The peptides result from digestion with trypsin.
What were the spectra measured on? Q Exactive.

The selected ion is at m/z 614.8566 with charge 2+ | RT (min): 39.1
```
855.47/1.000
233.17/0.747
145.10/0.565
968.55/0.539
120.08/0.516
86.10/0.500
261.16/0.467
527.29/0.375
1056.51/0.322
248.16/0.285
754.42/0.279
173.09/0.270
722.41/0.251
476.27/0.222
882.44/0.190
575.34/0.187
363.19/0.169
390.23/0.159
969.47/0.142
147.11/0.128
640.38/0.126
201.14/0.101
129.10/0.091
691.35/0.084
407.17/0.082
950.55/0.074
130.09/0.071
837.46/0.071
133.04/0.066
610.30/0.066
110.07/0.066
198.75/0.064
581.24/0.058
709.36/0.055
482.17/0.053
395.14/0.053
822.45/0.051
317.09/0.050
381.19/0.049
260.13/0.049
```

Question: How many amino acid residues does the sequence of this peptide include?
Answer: 11 residues.

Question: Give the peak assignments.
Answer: y8 855.47 | a2 233.17 | y9 968.55 | imm. F 120.08 | imm. L/I 86.10 | b2 261.16 | y5 527.29 | y7 754.42 | y9-NH3²⁺ 476.27 | y4 390.23 | y1 147.11 | y6 640.38 | y1-H2O 129.10 | y9-H2O 950.55 | y1-NH3 130.09 | y8-H2O 837.46 | imm. H 110.07 | b7-NH3 822.45 | internal-HGSV 381.19

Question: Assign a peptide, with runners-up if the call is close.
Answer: LFITNIHGSVK
How sure: 99%
Likely also present: TASSC(cam)FVIDTK, 2+, precursor 614.80. Ions: b2 173.09 | y2 248.16 | b3 260.13 | y3 363.19 | y5 575.34 | y6 722.41 | y7 882.44 | y8 969.47 | y9 1056.51